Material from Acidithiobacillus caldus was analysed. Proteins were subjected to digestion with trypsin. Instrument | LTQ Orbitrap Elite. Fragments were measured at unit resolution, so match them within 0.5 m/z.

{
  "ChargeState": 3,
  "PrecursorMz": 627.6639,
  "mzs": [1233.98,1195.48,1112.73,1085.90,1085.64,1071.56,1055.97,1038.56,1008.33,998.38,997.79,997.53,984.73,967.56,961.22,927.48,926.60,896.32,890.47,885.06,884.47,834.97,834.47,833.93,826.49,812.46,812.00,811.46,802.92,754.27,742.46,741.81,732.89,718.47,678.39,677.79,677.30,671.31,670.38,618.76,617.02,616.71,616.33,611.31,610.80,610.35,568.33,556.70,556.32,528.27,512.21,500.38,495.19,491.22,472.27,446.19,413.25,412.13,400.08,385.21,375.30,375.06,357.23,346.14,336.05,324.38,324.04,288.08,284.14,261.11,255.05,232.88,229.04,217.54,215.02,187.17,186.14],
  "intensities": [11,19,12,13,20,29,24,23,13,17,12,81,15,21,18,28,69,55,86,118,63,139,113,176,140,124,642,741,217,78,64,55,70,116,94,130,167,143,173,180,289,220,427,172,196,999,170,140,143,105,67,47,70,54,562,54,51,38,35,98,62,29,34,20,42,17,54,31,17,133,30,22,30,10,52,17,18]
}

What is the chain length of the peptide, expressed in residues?
The peptide has 18 residues.

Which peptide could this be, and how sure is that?
ITGKKPMAGNNVSHANNK (99%)

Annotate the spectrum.
b2 215.02, y2 261.11, y3-H2O 357.23, y3 375.30, y7++ 385.21, b4 400.08, y4 446.19, b5 528.27, b11++ or y16+++ 556.70, y6 670.38, y13++ 677.30, b14++ 718.47, y16++ 833.93, y9 997.53

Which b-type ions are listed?
b2, b4, b5 and b14.

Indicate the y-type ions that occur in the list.
y2, y3, y4, y6, y7, y9, y13 and y16.

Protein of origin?
Large ribosomal subunit protein bL28 (rpmB, A0A1E7YM95), residues 7 to 24.

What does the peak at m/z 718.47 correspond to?
Peak at m/z 718.47, assigned b14++: the first 14 residues (ITGKKPMAGNNVSH), charge 2+.